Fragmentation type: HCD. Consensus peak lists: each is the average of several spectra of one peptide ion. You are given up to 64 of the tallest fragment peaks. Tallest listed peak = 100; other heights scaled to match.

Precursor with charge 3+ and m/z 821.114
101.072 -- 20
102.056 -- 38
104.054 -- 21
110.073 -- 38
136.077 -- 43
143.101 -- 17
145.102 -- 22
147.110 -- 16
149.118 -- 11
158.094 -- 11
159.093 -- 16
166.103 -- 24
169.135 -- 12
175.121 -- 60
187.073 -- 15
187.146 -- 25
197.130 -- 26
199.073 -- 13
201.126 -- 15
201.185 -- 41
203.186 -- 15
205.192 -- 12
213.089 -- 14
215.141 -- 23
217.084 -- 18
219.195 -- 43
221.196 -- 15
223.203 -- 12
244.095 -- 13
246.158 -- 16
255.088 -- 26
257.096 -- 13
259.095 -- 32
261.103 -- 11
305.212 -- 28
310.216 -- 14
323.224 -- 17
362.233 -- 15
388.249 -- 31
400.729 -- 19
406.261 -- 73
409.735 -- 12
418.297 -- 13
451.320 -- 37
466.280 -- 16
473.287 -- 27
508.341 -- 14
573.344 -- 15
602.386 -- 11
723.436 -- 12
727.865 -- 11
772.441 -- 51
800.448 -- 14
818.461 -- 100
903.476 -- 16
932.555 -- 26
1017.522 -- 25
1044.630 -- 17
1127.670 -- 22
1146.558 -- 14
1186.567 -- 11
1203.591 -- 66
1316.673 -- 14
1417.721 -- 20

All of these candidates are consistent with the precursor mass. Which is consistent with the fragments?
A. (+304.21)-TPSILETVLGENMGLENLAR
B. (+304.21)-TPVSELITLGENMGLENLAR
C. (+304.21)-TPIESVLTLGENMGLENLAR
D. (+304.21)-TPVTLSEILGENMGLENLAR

(+304.21)-TPVSELITLGENMGLENLAR, option B. Tally of matched b and y ions: 10 for A, 14 for B, 12 for C and 11 for D.

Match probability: 99%
Assigned peaks:
175.121 → y_1 +R
246.158 → y_2 +A
473.287 → y_4 +NL
772.441 → y_7 +GLE
903.476 → y_8 +M
1017.522 → y_9 +N
1146.558 → y_10 +E
1203.591 → y_11 +G
1316.673 → y_12 +L
1417.721 → y_13 +T
406.261 → b_1 +(+304.21)-T
602.386 → b_3 +PV
818.461 → b_5 +SE
1044.630 → b_7 +LI
158.094 → y_1-NH3
1186.567 → y_11-NH3
800.448 → b_5-H2O
1127.670 → b_8-H2O
102.056 → immonium E
104.054 → immonium M
305.212 → tag ion